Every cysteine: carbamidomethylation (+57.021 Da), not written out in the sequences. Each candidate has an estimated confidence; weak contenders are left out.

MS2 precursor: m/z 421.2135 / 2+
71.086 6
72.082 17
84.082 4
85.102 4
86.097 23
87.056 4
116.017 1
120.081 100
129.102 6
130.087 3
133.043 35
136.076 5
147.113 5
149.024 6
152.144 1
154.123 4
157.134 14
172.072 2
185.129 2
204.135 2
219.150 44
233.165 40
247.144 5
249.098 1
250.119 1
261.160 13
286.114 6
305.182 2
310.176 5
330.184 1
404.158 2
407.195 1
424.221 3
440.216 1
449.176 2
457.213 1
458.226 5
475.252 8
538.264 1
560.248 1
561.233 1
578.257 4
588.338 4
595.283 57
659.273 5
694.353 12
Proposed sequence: FVGNNYK (99%)
Mods: none; Matched intensity: 61%; Cleavages seen: 6 of 6; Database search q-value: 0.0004; Neutral mass: 840.412 Da
Annotated peaks: {"72.082": "immonium V", "84.082": "immonium K-NH3", "87.056": "immonium N", "120.081": "immonium F", "129.102": "y1-H2O", "130.087": "y1-NH3", "136.076": "immonium Y", "147.113": "y1", "172.072": "internal GN", "219.150": "a2", "247.144": "b2", "286.114": "internal GNN", "310.176": "y2", "407.195": "y3-NH3", "424.221": "y3", "449.176": "internal GNNY", "538.264": "y4", "578.257": "y5-NH3", "595.283": "y5", "694.353": "y6"}

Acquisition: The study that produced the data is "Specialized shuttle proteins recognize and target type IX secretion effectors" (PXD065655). Organism(s): Flavobacterium johnsoniae. Sample conditions: strain: CJ1827 (streptomycin-resistant derivative of ATCC 17061); material: cell lysate; medium: Casitone Yeast Extract (CYE); extract: anti-GFP co-immunoprecipitation after DSSO cross-linking. The peptides result from digestion with trypsin. Which instrument? Q Exactive Plus. The software merged each recognised isotope cluster into one peak at charge 1.